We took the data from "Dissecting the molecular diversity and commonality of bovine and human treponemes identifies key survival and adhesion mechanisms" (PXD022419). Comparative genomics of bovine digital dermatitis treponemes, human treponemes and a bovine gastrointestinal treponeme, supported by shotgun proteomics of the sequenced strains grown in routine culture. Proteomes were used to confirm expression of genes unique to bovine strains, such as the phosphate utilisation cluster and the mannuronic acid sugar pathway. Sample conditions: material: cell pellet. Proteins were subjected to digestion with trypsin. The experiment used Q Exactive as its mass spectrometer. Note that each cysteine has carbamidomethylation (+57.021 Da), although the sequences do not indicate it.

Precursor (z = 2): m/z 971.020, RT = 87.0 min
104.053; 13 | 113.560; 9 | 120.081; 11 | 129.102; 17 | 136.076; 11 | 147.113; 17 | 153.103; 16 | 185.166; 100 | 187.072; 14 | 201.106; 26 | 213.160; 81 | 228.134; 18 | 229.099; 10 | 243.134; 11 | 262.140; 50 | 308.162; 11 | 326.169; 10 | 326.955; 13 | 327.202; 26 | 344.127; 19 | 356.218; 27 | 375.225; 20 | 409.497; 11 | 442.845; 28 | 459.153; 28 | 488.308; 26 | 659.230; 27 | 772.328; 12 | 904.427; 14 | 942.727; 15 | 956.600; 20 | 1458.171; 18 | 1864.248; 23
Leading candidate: VINPMDDAEIIELLIDK, 0.90
Intensity explained: 73% | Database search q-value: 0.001 | Protein match: Transcription termination factor Rho (rho, A0A0B7H1W5) | Neutral mass: 1940.025 Da | Order not fixed by the main ion series: V1-I2, P4-E9, I10-L13
Labelled peaks:
immonium M: 104.053
y1-H2O: 129.102
y1: 147.113
a2: 185.166
int. DA: 187.072
int. PM-CO: 201.106
b2: 213.160
int. IN: 228.134
int. PM: 229.099
int. EI: 243.134
y2: 262.140
b3: 327.202
int. PMD: 344.127
int. EII: 356.218
y3: 375.225
int. PMDD: 459.153
y4: 488.308
int. PMDDAE: 659.230
y8: 956.600